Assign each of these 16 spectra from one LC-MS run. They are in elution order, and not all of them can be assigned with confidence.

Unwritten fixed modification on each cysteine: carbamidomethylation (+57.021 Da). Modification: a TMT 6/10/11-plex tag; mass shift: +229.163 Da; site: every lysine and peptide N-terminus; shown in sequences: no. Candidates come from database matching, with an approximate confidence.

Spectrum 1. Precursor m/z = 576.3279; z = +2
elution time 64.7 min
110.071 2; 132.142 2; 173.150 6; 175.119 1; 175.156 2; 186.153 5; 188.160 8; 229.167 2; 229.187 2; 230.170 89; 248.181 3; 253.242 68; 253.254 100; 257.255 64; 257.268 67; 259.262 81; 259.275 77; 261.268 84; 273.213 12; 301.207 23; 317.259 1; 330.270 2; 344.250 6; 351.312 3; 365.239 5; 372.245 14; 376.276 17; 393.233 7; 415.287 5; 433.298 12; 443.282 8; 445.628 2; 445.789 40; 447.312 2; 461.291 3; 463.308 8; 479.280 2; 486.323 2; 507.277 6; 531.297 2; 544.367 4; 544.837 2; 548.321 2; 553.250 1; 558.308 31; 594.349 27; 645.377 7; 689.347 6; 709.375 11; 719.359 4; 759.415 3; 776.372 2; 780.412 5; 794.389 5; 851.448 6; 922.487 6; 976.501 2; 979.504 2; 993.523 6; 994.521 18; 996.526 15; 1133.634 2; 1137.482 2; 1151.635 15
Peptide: AAAN[Deamidated]MSK
Assignment confidence: 99%
Formula: C43[13C]8H88N10[15N]2O15S
Explained intensity: 26%
Backbone bonds with an ion: 6 of 6
Protein: Uncharacterized protein (MGAL_10B086024, A0A8B6DCX7)
Species: Mytilus galloprovincialis
Labelled peaks: cleaved tag = 230.170; a1 = 273.213; b1 = 301.207; a2 = 344.250; b2 = 372.245; y1 = 376.276; a3 = 415.287; b3 = 443.282; y2 = 463.308; b4 = 558.308; y3 = 594.349; b5 = 689.347; y4 = 709.375; y5 = 780.412; y6 = 851.448

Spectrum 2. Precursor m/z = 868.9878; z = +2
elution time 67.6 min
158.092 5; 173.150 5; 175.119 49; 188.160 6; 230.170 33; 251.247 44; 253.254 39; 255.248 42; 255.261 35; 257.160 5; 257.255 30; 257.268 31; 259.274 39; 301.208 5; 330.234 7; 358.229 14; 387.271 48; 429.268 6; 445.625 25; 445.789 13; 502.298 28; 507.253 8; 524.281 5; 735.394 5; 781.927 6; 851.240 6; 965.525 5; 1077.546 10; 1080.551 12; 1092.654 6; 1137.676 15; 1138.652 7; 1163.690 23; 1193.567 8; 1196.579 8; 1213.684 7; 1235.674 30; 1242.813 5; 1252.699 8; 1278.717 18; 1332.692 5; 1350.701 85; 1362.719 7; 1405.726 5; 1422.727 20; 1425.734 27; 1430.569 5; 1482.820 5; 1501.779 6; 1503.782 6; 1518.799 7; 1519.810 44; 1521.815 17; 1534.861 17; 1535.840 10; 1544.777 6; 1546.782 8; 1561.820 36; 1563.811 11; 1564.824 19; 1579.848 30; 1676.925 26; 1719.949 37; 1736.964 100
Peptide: QASPQKDDLVR and a sodium ion in place of a proton (+21.982 Da), position not fixed by the fragments
Assignment confidence: 90%
Protein: Vitellogenin (MGAL_10B083961, A0A8B6F3S5)
Species: Mytilus galloprovincialis
Labelled peaks: y1-NH3 = 158.092; y1 = 175.119; cleaved tag = 230.170; y2-NH3 = 257.160; a1 = 330.234; b1 = 358.229; y3 = 387.271; b2 = 429.268; y4 = 502.298; b10²⁺ = 781.927; b7 = 1235.674; b8-H2O = 1332.692; b8 = 1350.701; y10-NH3 = 1362.719; precursor = 1736.964

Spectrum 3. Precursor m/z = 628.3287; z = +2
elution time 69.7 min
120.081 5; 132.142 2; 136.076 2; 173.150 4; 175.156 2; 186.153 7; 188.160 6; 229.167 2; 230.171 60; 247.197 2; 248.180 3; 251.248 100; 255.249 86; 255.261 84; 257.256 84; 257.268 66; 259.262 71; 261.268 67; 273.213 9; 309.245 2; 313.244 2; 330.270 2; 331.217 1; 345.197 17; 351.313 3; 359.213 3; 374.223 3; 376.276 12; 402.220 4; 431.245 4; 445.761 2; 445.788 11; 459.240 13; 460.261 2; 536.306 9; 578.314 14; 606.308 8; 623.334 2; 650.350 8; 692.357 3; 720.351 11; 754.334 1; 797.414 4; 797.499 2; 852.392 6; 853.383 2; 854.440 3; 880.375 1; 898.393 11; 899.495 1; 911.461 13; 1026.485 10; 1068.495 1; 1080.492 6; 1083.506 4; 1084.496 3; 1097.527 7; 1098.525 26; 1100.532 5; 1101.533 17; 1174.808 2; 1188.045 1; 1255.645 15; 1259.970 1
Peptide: N[Deamidated]GGFNCK
Assignment confidence: 90%
Formula: C48[13C]8H88N12[15N]2O16S
Explained intensity: 22%
Backbone bonds with an ion: 6 of 6
Protein: Uncharacterized protein (MGAL_10B058600, A0A8B6F3H4)
Species: Mytilus galloprovincialis
Labelled peaks: F immonium = 120.081; cleaved tag = 230.171; b1 = 345.197; a2 = 374.223; y1 = 376.276; b2 = 402.220; a3 = 431.245; b3 = 459.240; y2 = 536.306; a4 = 578.314; b4 = 606.308; y3 = 650.350; a5 = 692.357; b5 = 720.351; y4 = 797.414; a6 = 852.392; y5 = 854.440; b6 = 880.375; y6 = 911.461; precursor = 1255.645

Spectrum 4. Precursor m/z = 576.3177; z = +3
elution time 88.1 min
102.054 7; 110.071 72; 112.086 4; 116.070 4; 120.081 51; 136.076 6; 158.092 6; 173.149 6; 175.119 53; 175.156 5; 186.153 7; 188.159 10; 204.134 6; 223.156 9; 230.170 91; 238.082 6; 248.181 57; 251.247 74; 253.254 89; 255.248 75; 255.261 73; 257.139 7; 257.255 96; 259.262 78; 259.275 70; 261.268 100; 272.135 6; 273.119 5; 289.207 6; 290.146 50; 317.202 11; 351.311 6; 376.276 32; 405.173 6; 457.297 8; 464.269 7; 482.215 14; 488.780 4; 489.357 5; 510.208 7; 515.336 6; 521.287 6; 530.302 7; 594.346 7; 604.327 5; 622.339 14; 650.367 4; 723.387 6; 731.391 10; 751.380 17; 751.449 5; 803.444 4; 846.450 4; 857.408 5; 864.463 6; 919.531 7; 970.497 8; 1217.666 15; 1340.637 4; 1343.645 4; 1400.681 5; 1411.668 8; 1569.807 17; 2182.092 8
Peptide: SFGTELTKDDR
Assignment confidence: 99%
Formula: C69[13C]8H125N17[15N]2O25
Explained intensity: 26%
Backbone bonds with an ion: 9 of 10
Protein: V-type proton ATPase subunit (MGAL_10B042945, A0A8B6G7D2)
Species: Mytilus galloprovincialis
Labelled peaks: E immonium = 102.054; R-NH3 immonium = 112.086; F immonium = 120.081; y1-NH3 = 158.092; y1 = 175.119; cleaved tag = 230.170; y2-H2O = 272.135; y2-NH3 = 273.119; a1 = 289.207; y2 = 290.146; b1 = 317.202; y3 = 405.173; b2 = 464.269; y6²⁺ = 488.780; b3 = 521.287; a4 = 594.346; b4-H2O = 604.327; b4 = 622.339; a5 = 723.387; b5 = 751.380; b6-H2O = 846.450; b6 = 864.463

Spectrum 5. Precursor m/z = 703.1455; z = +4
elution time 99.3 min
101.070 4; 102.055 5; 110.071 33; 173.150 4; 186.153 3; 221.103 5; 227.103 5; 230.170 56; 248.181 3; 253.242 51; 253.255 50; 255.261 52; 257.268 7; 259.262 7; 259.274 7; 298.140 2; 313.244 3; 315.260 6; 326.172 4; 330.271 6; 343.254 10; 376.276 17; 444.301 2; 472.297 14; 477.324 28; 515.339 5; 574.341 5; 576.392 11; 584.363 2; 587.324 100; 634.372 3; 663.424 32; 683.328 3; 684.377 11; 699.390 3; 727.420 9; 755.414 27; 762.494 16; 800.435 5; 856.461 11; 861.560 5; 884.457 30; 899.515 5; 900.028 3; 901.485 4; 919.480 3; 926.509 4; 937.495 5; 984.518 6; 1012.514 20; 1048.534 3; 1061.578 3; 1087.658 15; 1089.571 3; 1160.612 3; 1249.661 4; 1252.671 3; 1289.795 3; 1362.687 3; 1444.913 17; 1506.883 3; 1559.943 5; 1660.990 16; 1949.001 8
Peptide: LEDPAEQHTDKPEVVSVTK
Assignment confidence: 75%
Alternative assignments: something unlisted, probability 25%
Labelled peaks: Q immonium = 101.070; E immonium = 102.055; H immonium = 110.071; PE internal = 227.103; cleaved tag = 230.170; PAE internal = 298.140; a1 = 315.260; PEV internal = 326.172; b1 = 343.254; y1 = 376.276; a2 = 444.301; b2 = 472.297; y2 = 477.324; TDK internal = 574.341; y3 = 576.392; KPE internal = 584.363; b3 = 587.324; y4 = 663.424; b10²⁺ = 683.328; b4 = 684.377; DKPE internal = 699.390; a5 = 727.420; b5 = 755.414; y5 = 762.494; a6 = 856.461; y6 = 861.560; b6 = 884.457; b12-H2O²⁺ = 901.485; a7 = 984.518; b7 = 1012.514; y8 = 1087.658; y9 = 1444.913; y10 = 1559.943; y11 = 1660.990; b13 = 1949.001

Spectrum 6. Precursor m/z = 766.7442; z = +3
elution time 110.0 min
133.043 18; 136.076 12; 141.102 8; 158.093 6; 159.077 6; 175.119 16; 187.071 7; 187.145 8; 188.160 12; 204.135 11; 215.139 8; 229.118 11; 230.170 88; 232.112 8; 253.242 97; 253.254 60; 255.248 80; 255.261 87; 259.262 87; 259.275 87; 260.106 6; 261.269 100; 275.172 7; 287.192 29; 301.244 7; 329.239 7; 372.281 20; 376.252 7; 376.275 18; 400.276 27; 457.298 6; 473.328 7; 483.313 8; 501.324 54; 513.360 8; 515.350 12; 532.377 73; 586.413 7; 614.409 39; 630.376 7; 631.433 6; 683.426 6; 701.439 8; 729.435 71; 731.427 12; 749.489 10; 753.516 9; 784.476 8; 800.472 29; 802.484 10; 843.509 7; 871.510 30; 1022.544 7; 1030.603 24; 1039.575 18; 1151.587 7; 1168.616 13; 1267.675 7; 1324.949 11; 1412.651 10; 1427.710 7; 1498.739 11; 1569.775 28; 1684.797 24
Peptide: GITIN[Deamidated]AACVEYQTDKR
Assignment confidence: 99%
Formula: C93[13C]8H166N24[15N]2O32S
Explained intensity: 41%
Backbone bonds with an ion: 12 of 15
Protein: Elongation factor Tu, mitochondrial (MGAL_10B052720, A0A8B6EGY0)
Species: Mytilus galloprovincialis
Labelled peaks: C(cam) immonium = 133.043; Y immonium = 136.076; y1-NH3 = 158.093; y1 = 175.119; cleaved tag = 230.170; b1 = 287.192; a2 = 372.281; b2 = 400.276; a3 = 473.328; b3-H2O = 483.313; b3 = 501.324; y2-NH3 = 515.350; y2 = 532.377; a4 = 586.413; b4 = 614.409; y3-NH3 = 630.376; a5 = 701.439; b5 = 729.435; y4-NH3 = 731.427; b6 = 800.472; a7 = 843.509; b7 = 871.510; y6-NH3 = 1022.544; y6 = 1039.575; y7-NH3 = 1151.587; y7 = 1168.616; y8 = 1267.675; y9 = 1427.710

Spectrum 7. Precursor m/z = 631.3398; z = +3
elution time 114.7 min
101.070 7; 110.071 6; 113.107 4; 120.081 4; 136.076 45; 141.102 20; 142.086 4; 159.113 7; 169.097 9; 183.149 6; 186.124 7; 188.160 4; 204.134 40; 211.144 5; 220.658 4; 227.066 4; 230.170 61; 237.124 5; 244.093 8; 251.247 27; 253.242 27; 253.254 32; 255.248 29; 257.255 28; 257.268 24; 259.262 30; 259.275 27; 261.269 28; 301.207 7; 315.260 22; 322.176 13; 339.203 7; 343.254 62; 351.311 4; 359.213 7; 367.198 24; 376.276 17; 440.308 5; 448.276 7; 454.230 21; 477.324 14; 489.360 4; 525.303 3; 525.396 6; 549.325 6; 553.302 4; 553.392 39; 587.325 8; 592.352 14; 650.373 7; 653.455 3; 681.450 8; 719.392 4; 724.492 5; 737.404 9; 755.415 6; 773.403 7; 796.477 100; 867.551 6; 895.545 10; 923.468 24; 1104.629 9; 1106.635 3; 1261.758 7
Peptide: AFTTSADITYN[Deamidated]TK
Assignment confidence: 99%
Formula: C79[13C]8H136N16[15N]2O28
Explained intensity: 22%
Backbone bonds with an ion: 10 of 12
Labelled peaks: F immonium = 120.081; Y immonium = 136.076; cleaved tag = 230.170; b1 = 301.207; y1 = 376.276; b2 = 448.276; y2 = 477.324; b3 = 549.325; y3 = 592.352; b4 = 650.373; b5-H2O = 719.392; b5 = 737.404; y4 = 755.415; b7 = 923.468

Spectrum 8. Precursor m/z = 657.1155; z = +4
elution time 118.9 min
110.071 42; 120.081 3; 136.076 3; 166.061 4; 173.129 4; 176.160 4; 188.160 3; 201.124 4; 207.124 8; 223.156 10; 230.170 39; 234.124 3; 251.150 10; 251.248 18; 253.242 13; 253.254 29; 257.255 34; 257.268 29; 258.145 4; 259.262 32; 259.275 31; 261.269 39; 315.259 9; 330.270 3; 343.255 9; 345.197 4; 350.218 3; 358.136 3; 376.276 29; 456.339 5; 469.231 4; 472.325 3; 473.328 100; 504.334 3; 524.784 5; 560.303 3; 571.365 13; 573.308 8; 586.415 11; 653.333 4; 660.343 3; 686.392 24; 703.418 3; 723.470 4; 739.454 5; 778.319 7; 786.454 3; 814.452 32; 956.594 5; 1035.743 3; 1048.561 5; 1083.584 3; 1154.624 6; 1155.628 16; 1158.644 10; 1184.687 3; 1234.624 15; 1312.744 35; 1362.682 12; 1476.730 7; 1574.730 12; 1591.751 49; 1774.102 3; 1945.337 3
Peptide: IIDN[Deamidated]QPHADAGNDVVIHLPK
Assignment confidence: 99%
Formula: C111[13C]8H191N29[15N]2O35
Explained intensity: 54%
Backbone bonds with an ion: 16 of 19
Labelled peaks: H immonium = 110.071; IH-CO internal = 223.156; cleaved tag = 230.170; IH internal = 251.150; a1 = 315.259; b1 = 343.255; VIH internal = 350.218; DAGN internal = 358.136; y1 = 376.276; b2 = 456.339; y2 = 473.328; b7²⁺ = 524.784; b8²⁺ = 560.303; b3 = 571.365; y3 = 586.415; b10²⁺ = 653.333; b4 = 686.392; y4 = 723.470; a5 = 786.454; b5 = 814.452; b7 = 1048.561; b9 = 1234.624; b11 = 1362.682; b12 = 1476.730; b13-NH3 = 1574.730; b13 = 1591.751

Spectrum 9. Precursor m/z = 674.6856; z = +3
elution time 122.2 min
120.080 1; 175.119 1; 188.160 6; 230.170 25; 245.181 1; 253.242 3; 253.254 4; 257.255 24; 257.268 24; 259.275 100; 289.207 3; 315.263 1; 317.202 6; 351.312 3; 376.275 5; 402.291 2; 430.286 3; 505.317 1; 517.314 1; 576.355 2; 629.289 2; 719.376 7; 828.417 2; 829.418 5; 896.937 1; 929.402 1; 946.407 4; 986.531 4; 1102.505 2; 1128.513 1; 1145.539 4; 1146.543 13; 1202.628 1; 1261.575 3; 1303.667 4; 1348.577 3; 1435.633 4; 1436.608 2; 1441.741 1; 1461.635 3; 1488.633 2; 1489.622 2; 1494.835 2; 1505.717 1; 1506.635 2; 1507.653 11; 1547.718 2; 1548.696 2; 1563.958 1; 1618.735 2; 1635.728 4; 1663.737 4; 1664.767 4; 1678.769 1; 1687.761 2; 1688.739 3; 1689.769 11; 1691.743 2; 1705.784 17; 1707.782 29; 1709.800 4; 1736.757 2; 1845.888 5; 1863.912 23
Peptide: SLSSDTSELQFAEK + a sodium ion in place of a proton (+21.982 Da) (site open)
Assignment confidence: 40%
Alternative assignments: something unlisted, probability 60%
Labelled peaks: F immonium = 120.080; cleaved tag = 230.170; a1 = 289.207; b1 = 317.202; y1 = 376.275; a2 = 402.291; b2 = 430.286; y2 = 505.317; b3 = 517.314; y3 = 576.355; b5 = 719.376; y8 = 1202.628; y9 = 1303.667; y11 = 1505.717

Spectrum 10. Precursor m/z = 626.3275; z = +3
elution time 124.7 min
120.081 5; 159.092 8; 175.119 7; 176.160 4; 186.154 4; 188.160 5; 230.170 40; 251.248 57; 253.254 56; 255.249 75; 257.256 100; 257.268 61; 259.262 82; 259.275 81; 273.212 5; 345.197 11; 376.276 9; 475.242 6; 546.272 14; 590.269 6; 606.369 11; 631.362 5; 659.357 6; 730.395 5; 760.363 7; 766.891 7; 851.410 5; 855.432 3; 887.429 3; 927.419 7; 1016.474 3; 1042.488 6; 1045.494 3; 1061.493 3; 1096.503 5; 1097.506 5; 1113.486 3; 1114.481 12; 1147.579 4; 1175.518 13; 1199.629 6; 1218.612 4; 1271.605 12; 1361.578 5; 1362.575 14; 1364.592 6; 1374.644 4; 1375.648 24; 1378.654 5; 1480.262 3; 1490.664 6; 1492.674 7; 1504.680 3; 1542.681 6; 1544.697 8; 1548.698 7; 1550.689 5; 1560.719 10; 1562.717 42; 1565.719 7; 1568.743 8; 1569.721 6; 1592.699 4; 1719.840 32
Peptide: DSNLALFGSDTEK, carrying a sodium ion in place of a proton (+21.982 Da) at an undetermined site
Assignment confidence: 40%
Alternative assignments: something unlisted, probability 60%
Labelled peaks: F immonium = 120.081; cleaved tag = 230.170; b1 = 345.197; y1 = 376.276; b3 = 546.272; y3 = 606.369; a4 = 631.362; b4 = 659.357; b5 = 730.395; y12²⁺ = 766.891; y6 = 887.429; y8 = 1147.579; y9 = 1218.612; b10 = 1271.605

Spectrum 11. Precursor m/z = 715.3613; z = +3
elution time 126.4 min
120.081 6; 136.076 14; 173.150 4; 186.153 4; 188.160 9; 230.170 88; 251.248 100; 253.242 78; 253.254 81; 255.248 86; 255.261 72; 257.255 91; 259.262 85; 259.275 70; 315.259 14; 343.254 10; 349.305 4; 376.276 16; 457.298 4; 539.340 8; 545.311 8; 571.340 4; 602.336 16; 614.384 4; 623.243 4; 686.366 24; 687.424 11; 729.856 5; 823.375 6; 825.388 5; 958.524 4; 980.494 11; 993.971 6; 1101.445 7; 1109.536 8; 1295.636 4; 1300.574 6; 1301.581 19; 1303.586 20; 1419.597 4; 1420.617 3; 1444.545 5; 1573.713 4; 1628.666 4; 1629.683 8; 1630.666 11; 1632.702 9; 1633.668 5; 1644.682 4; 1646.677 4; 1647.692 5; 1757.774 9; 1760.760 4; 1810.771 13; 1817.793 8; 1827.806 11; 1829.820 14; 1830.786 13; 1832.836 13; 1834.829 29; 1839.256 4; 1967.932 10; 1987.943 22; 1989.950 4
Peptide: LNNDYSVEFGSQYK with a sodium ion in place of a proton (+21.982 Da); the site is not settled
Assignment confidence: 40%
Alternative assignments: something unlisted, probability 60%
Labelled peaks: F immonium = 120.081; Y immonium = 136.076; cleaved tag = 230.170; a1 = 315.259; b1 = 343.254; y1 = 376.276; b2 = 457.298; y2 = 539.340; b3 = 571.340; b4 = 686.366; y10²⁺ = 729.856; y6 = 958.524; y7 = 1109.536; y9 = 1295.636; y11 = 1573.713

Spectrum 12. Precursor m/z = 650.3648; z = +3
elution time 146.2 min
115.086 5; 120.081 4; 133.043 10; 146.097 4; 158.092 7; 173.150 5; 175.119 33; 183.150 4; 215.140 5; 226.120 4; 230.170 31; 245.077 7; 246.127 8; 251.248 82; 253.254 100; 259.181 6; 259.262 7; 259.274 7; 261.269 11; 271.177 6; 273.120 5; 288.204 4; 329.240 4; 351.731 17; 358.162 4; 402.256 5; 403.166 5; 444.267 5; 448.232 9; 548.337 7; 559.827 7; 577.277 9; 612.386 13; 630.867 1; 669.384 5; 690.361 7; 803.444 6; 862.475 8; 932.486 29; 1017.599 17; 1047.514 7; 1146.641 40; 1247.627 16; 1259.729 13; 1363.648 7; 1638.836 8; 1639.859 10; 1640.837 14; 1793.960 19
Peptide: KDTVDELIECLR
Assignment confidence: 75%
Alternative assignments: something unlisted, probability 25%
Labelled peaks: C(cam) immonium = 133.043; y1-NH3 = 158.092; y1 = 175.119; cleaved tag = 230.170; y2-NH3 = 271.177; y2 = 288.204; b2²⁺ = 351.731; DEL internal = 358.162; b3²⁺ = 402.256; IEC internal = 403.166; y3 = 448.232; y4 = 577.277; y5 = 690.361; y6 = 803.444; y7 = 932.486; b5 = 1017.599; y8 = 1047.514; b6 = 1146.641; y10 = 1247.627; b7 = 1259.729

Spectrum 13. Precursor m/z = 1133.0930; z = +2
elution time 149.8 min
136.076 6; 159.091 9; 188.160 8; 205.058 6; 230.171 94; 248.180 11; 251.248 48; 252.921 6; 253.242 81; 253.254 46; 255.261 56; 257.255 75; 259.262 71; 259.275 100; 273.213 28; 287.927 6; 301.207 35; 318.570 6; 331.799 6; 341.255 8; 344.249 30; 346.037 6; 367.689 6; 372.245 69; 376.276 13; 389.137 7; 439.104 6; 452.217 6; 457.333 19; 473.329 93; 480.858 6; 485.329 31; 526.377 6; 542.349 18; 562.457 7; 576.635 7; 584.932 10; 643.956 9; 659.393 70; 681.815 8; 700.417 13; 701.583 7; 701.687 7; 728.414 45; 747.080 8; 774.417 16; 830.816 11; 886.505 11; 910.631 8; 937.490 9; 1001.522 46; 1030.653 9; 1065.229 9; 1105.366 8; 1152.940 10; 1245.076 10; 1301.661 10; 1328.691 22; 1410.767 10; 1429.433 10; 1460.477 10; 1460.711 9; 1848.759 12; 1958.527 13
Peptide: AAIGGEWSLVDYN[Deamidated]GEPK
Assignment confidence: 90%
Formula: C97[13C]8H159N21[15N]2O32
Explained intensity: 44%
Backbone bonds with an ion: 11 of 16
Protein: Protein SCO1/2 (MGAL_10B071548, A0A8B6FNK2)
Species: Mytilus galloprovincialis
Labelled peaks: Y immonium = 136.076; W immonium = 159.091; cleaved tag = 230.171; a1 = 273.213; b1 = 301.207; a2 = 344.249; b2 = 372.245; y1 = 376.276; a3 = 457.333; y2 = 473.329; b3 = 485.329; b4 = 542.349; y4 = 659.393; a6 = 700.417; b6 = 728.414; y5 = 774.417; y6 = 937.490; b8 = 1001.522

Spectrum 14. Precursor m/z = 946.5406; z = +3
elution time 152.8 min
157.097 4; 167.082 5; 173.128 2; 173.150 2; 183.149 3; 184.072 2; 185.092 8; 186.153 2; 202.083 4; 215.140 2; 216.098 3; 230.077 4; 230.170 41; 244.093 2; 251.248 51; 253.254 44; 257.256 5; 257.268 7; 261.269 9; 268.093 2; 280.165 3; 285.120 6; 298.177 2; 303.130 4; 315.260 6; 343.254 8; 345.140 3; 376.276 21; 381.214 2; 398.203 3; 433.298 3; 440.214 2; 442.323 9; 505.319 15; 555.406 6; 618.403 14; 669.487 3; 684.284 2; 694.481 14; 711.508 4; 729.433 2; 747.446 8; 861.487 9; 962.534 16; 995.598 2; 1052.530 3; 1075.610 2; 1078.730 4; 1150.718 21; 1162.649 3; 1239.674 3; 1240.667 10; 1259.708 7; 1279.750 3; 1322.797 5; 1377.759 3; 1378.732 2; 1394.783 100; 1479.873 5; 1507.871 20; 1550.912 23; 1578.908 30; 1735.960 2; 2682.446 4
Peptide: unidentified

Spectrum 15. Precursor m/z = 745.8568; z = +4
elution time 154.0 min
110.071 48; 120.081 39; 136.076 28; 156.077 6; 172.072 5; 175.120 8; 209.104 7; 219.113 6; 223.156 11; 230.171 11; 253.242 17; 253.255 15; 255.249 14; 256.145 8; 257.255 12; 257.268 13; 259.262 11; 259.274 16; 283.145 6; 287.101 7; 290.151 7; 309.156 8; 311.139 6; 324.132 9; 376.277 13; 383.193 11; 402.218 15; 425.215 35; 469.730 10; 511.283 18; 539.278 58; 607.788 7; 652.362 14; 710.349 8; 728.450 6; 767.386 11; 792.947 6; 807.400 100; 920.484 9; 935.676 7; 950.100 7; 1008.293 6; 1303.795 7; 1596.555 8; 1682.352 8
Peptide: DGHIN[Deamidated]GNEFAAFYAN[Deamidated]AHIPGLDYSR
Assignment confidence: 85%
Alternative assignments: something unlisted, probability 15%
Formula: C131[13C]4H191N34[15N]O42
Explained intensity: 71%
Backbone bonds with an ion: 11 of 24
Labelled peaks: H immonium = 110.071; F immonium = 120.081; Y immonium = 136.076; GN internal = 172.072; y1 = 175.120; AH internal = 209.104; FA internal = 219.113; cleaved tag = 230.171; FY-CO internal = 283.145; N[Deamidated]GN internal = 287.101; FAA internal = 290.151; FY internal = 311.139; N[Deamidated]AH internal = 324.132; PGLD internal = 383.193; b2 = 402.218; y3 = 425.215; b7²⁺ = 469.730; a3 = 511.283; b3 = 539.278; b9²⁺ = 607.788; b4 = 652.362; y6 = 710.349; b5 = 767.386; y7 = 807.400; y8 = 920.484

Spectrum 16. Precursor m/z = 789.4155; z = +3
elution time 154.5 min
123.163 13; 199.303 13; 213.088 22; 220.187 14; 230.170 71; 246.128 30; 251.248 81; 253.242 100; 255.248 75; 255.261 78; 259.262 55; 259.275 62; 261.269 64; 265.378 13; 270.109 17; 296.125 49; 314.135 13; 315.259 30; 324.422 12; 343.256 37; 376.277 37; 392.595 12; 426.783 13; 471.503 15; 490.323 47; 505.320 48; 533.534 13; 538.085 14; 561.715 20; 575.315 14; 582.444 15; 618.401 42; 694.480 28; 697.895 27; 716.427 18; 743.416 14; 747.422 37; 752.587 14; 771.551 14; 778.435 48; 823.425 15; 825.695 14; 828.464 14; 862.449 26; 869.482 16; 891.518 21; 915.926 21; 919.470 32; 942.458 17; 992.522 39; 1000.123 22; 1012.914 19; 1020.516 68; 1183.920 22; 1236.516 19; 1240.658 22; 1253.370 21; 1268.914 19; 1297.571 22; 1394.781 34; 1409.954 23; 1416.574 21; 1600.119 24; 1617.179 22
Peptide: LFQEN[Deamidated]GTPDTAALCLEK
Assignment confidence: 99%
Formula: C98[13C]8H170N22[15N]2O34S
Explained intensity: 34%
Backbone bonds with an ion: 11 of 16
Protein: Gamma-soluble NSF attachment protein (MGAL_10B070349, A0A8B6CJA8)
Species: Mytilus galloprovincialis
Labelled peaks: cleaved tag = 230.170; TPD-H2O internal = 296.125; TPD internal = 314.135; a1 = 315.259; b1 = 343.256; y1 = 376.277; b2 = 490.323; y2 = 505.320; y3 = 618.401; b4 = 747.422; y4 = 778.435; b5 = 862.449; y5 = 891.518; b6 = 919.470; a7 = 992.522; b7 = 1020.516

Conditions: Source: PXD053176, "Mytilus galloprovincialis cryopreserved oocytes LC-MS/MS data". Derived from Mytilus galloprovincialis. Sample conditions: material: oocytes; multiplexed conditions: seawater control, DMSO 1.5 M, ethylene glycol 1.5 M, each cryoprotectant with flash freezing or monitored slow freezing; fraction: 4. Proteins were digested with trypsin. Run on LTQ Orbitrap Elite.